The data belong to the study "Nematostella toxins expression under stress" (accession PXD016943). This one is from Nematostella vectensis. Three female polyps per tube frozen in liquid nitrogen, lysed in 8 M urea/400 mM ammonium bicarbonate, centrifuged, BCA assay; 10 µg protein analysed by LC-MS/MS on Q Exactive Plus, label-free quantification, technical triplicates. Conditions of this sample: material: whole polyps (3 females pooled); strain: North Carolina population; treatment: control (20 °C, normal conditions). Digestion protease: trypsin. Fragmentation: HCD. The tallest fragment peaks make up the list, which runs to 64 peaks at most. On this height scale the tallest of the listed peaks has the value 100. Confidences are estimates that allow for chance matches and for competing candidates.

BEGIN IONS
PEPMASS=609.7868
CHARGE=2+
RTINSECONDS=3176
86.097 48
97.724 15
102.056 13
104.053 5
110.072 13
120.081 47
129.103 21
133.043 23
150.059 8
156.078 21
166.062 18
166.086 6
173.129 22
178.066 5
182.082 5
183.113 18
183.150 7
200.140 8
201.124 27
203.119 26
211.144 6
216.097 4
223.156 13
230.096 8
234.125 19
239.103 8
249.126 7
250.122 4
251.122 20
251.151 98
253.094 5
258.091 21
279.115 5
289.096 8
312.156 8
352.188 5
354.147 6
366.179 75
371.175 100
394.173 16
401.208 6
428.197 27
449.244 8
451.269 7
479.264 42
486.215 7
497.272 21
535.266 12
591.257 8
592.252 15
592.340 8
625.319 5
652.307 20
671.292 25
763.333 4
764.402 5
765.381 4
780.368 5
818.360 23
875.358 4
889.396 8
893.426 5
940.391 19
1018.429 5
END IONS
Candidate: VTEAFGQGC[Carbamidomethyl]LH
Confidence: 99%
Could also be: n/a
Mods: carbamidomethylation on C9 | Calculated mass: 1217.5499 Da | Precursor error: +7.5 ppm | Explained intensity: 38% | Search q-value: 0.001 | Observed mass: 1217.559 Da | Residues whose order the peaks leave open: V1-T2, G6-Q7, G8-L10
Peaks accounted for:
- y1, 156.078
- y4, 486.215
- y6, 671.292
- y7, 818.360
- y8, 889.396
- y9, 1018.429
- b2, 201.124
- b4, 401.208
- y2-H2O, 251.151
- b2-H2O, 183.113
- b3-H2O, 312.156
- a2, 173.129
- L/I immonium, 86.097
- E immonium, 102.056
- H immonium, 110.072
- F immonium, 120.081
- C(cam) immonium, 133.043